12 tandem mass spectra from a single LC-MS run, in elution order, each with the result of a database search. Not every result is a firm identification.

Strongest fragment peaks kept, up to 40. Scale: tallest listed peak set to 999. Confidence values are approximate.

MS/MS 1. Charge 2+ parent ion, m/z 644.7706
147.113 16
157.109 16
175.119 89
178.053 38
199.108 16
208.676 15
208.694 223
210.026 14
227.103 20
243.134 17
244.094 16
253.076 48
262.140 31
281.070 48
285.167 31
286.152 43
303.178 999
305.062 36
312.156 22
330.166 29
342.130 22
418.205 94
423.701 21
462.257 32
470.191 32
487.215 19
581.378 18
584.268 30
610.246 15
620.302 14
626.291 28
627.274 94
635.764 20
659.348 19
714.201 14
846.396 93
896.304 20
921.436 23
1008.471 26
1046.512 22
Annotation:
- y1, 147.113
- a2, 253.076
- y2, 262.140
- b2, 281.070
- y7-18(2+), 423.701
- y4, 462.257
- prec-18(2+), 635.764
- b6, 714.201
- y7-18, 846.396
- b8-18, 896.304
- y8, 921.436
- y9, 1008.471
Interpretation: C[Pyro-carbamidomethyl]HSGEC[Carbamidomethyl]ISLDK
Est. probability: 75%
Alternatives: other [25%]
Measured neutral mass: 1287.527 Da

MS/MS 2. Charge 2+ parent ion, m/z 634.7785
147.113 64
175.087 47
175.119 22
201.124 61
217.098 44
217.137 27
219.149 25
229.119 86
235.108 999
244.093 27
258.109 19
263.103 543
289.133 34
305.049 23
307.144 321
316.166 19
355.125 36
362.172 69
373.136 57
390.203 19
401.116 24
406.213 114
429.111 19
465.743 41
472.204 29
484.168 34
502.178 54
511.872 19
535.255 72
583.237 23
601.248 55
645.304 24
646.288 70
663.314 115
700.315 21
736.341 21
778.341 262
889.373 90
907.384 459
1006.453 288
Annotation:
- y1, 147.113
- internal VE-28, 201.124
- internal VE, 229.119
- a2, 235.108
- internal DQ, 244.093
- internal QE, 258.109
- b2, 263.103
- y2-18, 289.133
- y2, 307.144
- internal EDQ-18, 355.125
- b3, 362.172
- internal EDQ, 373.136
- y3, 406.213
- internal VEDQ, 472.204
- internal EDQE, 502.178
- y4, 535.255
- y5-18, 645.304
- y5-17, 646.288
- y5, 663.314
- y6, 778.341
- y7-18, 889.373
- y7, 907.384
- y8, 1006.453
Interpretation: DFVEDQEVC[Carbamidomethyl]K
Est. probability: 99%
Theoretical neutral mass: 1267.5391 Da
Measured neutral mass: 1267.542 Da
Stretches of unproven order: D1-F2

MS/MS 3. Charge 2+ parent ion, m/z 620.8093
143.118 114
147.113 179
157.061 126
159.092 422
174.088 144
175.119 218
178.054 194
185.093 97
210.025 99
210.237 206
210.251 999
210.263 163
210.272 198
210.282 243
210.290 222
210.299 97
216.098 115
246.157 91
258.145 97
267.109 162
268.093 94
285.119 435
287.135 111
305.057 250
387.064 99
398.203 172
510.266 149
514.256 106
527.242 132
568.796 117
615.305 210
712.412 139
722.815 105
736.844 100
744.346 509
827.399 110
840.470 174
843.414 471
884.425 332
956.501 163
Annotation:
- b1, 157.061
- y1, 175.119
- y2, 246.157
- b2-18, 267.109
- b2-17, 268.093
- b2, 285.119
- b3, 398.203
- y4, 514.256
- y5, 615.305
- y6, 744.346
- y7, 843.414
- y8, 956.501
Interpretation: [Formyl]-QQLVETHMAR
Est. probability: 85%
Alternatives: other [15%]
Theoretical neutral mass: 1239.6030 Da
Measured neutral mass: 1239.604 Da
Stretches of unproven order: H7-M8

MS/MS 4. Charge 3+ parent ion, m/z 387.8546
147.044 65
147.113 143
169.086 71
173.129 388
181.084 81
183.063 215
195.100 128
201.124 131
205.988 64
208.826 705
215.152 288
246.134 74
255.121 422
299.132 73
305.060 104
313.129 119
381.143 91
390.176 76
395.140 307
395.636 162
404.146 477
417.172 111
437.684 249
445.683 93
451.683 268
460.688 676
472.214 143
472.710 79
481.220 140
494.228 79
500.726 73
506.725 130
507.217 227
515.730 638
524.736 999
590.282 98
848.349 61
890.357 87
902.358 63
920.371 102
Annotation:
- y1, 147.113
- a2, 173.129
- b2, 201.124
- y8-18(2+), 472.214
- y8-17(2+), 472.710
- y8(2+), 481.220
- y9-18(2+), 515.730
- y9(2+), 524.736
- y7, 848.349
- b8, 902.358
Interpretation: LSISGEYNLK with a calcium ion in place of two protons (+37.947 Da) (unlocalised)
Est. probability: 90%
Measured neutral mass: 1160.542 Da

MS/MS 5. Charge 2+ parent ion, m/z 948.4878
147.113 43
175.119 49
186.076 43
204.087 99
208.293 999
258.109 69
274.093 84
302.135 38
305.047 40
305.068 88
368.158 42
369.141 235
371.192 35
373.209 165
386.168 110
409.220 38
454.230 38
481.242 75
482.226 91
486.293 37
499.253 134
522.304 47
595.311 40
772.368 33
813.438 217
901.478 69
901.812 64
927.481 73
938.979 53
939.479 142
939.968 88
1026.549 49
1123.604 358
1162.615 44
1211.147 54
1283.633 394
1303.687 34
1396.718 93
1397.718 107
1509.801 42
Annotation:
- y1, 175.119
- b2, 258.109
- b3-18, 368.158
- b3-17, 369.141
- internal EQL, 371.192
- b3, 386.168
- y3, 409.220
- b4-18, 481.242
- b4-17, 482.226
- b4, 499.253
- y4, 522.304
- b5-17, 595.311
- b6, 772.368
- y7, 813.438
- y8, 927.481
- prec-18(2+), 938.979
- prec-17(2+), 939.479
- y9, 1026.549
- y10, 1123.604
- y11, 1283.633
- y12, 1396.718
- y12 13C, 1397.718
- y13, 1509.801
Interpretation: QEQLIC[Carbamidomethyl]PVNPGHLSFR at M+1
Est. probability: 99%
Theoretical neutral mass: 1893.9520 Da
Measured neutral mass: 1894.961 Da (M+1 peak)
Stretches of unproven order: Q1-E2, P10-H12, S14-F15

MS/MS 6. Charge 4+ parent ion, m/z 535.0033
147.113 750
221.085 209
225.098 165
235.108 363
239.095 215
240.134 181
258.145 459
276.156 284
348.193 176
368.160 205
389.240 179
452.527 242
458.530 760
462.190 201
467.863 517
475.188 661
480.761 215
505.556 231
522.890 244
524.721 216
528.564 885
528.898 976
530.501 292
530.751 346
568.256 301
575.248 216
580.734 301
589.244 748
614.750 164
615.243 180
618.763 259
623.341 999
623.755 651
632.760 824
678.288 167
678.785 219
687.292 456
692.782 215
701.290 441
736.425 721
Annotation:
- y1, 147.113
- y2-18, 258.145
- y2, 276.156
- internal LSF, 348.193
- y3, 389.240
- y8(2+), 480.761
- prec-18(4+), 530.501
- prec-17(4+), 530.751
- y5, 623.341
- b13-17(2+), 692.782
- b13(2+), 701.290
- y6, 736.425
Interpretation: QQLGPNSGEVESHLSFLEK with a calcium ion in place of two protons (+37.947 Da); the site is not settled
Est. probability: 40%
Alternatives: other [60%]
Measured neutral mass: 2135.984 Da

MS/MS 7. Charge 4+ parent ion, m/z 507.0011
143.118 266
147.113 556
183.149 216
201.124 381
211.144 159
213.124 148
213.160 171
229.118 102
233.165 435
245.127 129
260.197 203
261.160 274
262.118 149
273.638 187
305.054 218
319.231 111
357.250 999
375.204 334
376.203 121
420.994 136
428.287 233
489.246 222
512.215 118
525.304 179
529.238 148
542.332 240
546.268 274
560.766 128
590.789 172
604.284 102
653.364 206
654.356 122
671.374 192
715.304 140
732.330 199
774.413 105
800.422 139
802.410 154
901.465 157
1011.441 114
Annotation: -
Interpretation: not identified
Measured neutral mass: 2023.975 Da

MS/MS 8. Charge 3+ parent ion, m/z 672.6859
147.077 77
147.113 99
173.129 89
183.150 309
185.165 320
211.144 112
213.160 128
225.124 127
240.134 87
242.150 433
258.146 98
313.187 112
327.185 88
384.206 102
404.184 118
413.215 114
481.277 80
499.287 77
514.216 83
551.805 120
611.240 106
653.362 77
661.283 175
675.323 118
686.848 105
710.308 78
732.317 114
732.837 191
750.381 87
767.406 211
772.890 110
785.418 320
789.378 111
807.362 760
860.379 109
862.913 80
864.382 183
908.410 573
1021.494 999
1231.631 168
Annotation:
- y1, 147.077
- internal PI-28, 183.150
- internal PI, 211.144
- b2-17, 225.124
- internal ASV-18, 240.134
- b2, 242.150
- internal ASV, 258.146
- b3, 313.187
- b5-18, 481.277
- b5, 499.287
- y5, 611.240
- b7-18, 653.362
- y6, 710.308
- b8-18, 767.406
- b8, 785.418
- y7, 807.362
- y8, 908.410
- y9, 1021.494
- y11, 1231.631
Interpretation: IQASVATNPIITPVAQENQ, carrying a sodium ion in place of a proton (+21.982 Da) at an undetermined site
Est. probability: 90%
Measured neutral mass: 2015.036 Da

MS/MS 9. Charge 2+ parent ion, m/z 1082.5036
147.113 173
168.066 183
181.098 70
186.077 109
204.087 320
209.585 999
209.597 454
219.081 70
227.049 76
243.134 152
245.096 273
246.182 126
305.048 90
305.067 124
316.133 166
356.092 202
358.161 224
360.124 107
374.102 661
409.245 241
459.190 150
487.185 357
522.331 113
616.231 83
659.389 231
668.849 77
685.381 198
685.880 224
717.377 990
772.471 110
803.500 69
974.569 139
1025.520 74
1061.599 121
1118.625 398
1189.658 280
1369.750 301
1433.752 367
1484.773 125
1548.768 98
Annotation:
- y1, 147.113
- internal M[Oxidation]A, 219.081
- b2-18, 227.049
- internal EL, 243.134
- internal PM[Oxidation], 245.096
- y2, 246.182
- internal PM[Oxidation]A, 316.133
- b3-18, 356.092
- internal LED, 358.161
- internal DPM[Oxidation], 360.124
- b3, 374.102
- y3, 409.245
- a4, 459.190
- b4, 487.185
- y4, 522.331
- b5, 616.231
- y5, 659.389
- y12(2+), 668.849
- y13-64(2+), 685.381
- y13-64(2+) 13C, 685.880
- y13(2+), 717.377
- y6, 772.471
- y8, 974.569
- y9, 1061.599
- y10, 1118.625
- y11, 1189.658
- y13-64, 1369.750
- y13, 1433.752
- y14-64, 1484.773
- y14, 1548.768
Interpretation: C[Pyro-carbamidomethyl]TELEDPM[Oxidation]AGSTTIHLYVK
Est. probability: 70%
Alternatives: other [30%]
Measured neutral mass: 2162.993 Da

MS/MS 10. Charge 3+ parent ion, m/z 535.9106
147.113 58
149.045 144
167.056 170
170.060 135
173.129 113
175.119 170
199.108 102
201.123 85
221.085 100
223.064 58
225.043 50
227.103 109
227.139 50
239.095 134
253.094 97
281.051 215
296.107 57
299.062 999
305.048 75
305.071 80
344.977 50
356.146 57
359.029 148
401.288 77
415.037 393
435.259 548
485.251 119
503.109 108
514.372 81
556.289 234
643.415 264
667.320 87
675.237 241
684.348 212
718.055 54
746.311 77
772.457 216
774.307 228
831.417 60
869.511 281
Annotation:
- y1, 175.119
- b2, 253.094
- y3, 485.251
- y4, 556.289
- y5-17, 667.320
- b6, 675.237
- y5, 684.348
- a7, 746.311
- b7, 774.307
- y6, 831.417
Interpretation: DHGYSDVFQAYFR at M+1
Est. probability: 99%
Theoretical neutral mass: 1603.7056 Da
Measured neutral mass: 1604.710 Da (M+1 peak)
Stretches of unproven order: D1-H2, G3-D6, Y11-F12

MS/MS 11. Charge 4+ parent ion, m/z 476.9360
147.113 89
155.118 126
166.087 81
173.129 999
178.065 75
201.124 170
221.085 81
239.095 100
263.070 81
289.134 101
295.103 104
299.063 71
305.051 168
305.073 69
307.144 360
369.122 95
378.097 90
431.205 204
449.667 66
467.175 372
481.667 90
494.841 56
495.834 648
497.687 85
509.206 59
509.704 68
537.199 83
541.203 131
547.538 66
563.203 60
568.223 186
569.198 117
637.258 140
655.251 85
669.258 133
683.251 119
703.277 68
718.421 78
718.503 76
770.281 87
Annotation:
- y1, 147.113
- a2, 173.129
- b2, 201.124
- y2-18, 289.134
- y2, 307.144
- internal M[Oxidation]DD, 378.097
- y3, 467.175
- y4, 568.223
- y10-18(2+), 655.251
- y12-18(2+), 770.281
Interpretation: TVM[Oxidation]DDFAQFLDTC[Carbamidomethyl]C[Carbamidomethyl]K with a calcium ion in place of two protons (+37.947 Da) (unlocalised)
Est. probability: 40%
Alternatives: other [60%]
Measured neutral mass: 1903.715 Da

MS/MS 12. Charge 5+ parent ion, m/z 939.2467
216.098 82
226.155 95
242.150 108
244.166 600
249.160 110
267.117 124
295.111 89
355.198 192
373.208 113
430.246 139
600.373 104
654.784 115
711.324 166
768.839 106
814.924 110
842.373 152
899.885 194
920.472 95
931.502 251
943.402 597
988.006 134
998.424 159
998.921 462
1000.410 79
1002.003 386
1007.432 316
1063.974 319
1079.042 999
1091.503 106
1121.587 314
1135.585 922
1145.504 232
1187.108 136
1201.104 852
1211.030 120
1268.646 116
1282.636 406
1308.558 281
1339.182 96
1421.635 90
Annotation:
- b2, 216.098
- y2-18, 226.155
- internal LQ, 242.150
- y2, 244.166
- internal MY-28, 267.117
- internal MY, 295.111
- y3-18, 355.198
- y3, 373.208
- y5, 600.373
- y11(2+), 654.784
- y12(2+), 711.324
- y13(2+), 768.839
- b14(2+), 814.924
- y14(2+), 842.373
- y15(2+), 899.885
- b16(2+), 920.472
- b8, 931.502
- y16(2+), 943.402
- y17-18(2+), 998.424
- y17-17(2+), 998.921
- b17(2+), 1002.003
- y17(2+), 1007.432
- y18(2+), 1063.974
- b19(2+), 1079.042
- y9, 1091.503
- b20(2+), 1135.585
- y19(2+), 1145.504
- b21(2+), 1201.104
- y20(2+), 1211.030
- b22(2+), 1282.636
- y11, 1308.558
- b23(2+), 1339.182
- y12, 1421.635
Interpretation: TNTFRPTLPEEVSRPNYPGIMYLQSDFDLGC[Carbamidomethyl]TC[Carbamidomethyl]DDKVEPK at M+2
Est. probability: 99%
Theoretical neutral mass: 4689.1826 Da
Measured neutral mass: 4691.197 Da (M+2 peak)
Stretches of unproven order: T1-N2, T3-L8, P9-R14, P15-N16, P18-G19, G30-C31, T32-D35, K36-V37, P39-K40

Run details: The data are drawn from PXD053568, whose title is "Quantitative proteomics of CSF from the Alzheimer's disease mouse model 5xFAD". The analysed material came from Mus musculus. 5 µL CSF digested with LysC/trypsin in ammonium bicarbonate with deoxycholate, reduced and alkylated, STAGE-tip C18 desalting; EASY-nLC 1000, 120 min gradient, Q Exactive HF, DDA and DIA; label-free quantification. The sample: material: cerebrospinal fluid. The protease here was trypsin. Instrument: Q Exactive HF, HCD.